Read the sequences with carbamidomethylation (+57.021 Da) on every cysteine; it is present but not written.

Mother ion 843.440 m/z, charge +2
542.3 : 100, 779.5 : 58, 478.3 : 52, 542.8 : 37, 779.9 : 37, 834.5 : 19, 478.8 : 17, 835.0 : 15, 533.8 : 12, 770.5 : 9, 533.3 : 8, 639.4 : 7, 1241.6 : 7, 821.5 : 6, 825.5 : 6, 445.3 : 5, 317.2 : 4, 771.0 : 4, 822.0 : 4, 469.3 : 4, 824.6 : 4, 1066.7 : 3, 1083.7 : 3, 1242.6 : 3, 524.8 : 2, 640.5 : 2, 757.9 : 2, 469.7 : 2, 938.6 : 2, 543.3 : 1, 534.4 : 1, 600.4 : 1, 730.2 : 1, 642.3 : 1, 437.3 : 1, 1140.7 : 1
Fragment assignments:
ion	m/z
y4	445.3
y10	1083.7
y10^2	542.3
b11	1241.6
y10-NH3	1066.7
y10-H2O^2	533.3
y7-NH3 or b14^2	770.5
parent-H2O^2	834.5
b11 iso1	1242.6
Call: TWLSDPQAARDAARK [0.60] / something else [0.40]

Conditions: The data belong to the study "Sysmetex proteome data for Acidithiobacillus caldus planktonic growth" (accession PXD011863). Sampled organism(s): Acidithiobacillus caldus. For digestion, trypsin was used. Note that the instrument was LTQ Orbitrap Elite. The fragment scans are low resolution (about ±0.5 m/z).